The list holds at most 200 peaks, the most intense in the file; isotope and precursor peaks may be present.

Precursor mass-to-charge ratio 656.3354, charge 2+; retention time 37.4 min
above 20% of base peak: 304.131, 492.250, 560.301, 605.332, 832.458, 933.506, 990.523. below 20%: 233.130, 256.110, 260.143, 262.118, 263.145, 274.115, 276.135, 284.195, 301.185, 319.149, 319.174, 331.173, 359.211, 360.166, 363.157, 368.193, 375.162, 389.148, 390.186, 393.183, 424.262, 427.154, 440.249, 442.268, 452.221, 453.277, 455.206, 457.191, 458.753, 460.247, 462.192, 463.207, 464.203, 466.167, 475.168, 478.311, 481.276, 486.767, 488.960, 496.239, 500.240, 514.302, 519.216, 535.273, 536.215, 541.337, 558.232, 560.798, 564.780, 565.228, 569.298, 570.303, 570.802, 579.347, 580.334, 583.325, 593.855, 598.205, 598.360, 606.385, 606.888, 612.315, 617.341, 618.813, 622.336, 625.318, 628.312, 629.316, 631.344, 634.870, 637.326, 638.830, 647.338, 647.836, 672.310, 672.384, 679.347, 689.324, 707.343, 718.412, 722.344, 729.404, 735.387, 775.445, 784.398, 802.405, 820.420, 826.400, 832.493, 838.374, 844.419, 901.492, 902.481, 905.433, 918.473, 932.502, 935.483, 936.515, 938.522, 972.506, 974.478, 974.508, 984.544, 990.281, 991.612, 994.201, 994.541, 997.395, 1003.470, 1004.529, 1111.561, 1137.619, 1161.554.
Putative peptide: SSFGTGGLIVMDK, 99%
Elemental formula: C57H94N14O19S
Precursor error: +1.7 ppm
Intensity explained: 40%
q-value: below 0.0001
Protein's organism: Brucella abortus
Neutral mass: 1310.656 Da
Order not fixed by the main ion series: M11-K13
Ions assigned:
284.195,internal-GLI
304.131,b3-18
375.162,y3-18
393.183,y3
462.192,b5-18
486.767,y10-18^2
492.250,y4
519.216,b6-18
560.301,y11-18^2
560.798,y11-18^2 isotope
569.298,y11^2
605.332,y5
647.338,parent-18^2
647.836,parent-18^2 isotope
689.324,b8-18
707.343,b8
718.412,y6
775.445,y7
802.405,b9-18
820.420,b9
832.458,y8
901.492,b10-18
933.506,y9
972.506,y10-18
990.523,y10
1137.619,y11

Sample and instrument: Sample source (organism): Brucella abortus. Conditions of this sample: material: cell lysate; extract: Strep-tag affinity pull-down of MpcA (MagStrep XT beads). Enzyme used for proteolysis: trypsin. Acquisition was done on timsTOF Pro.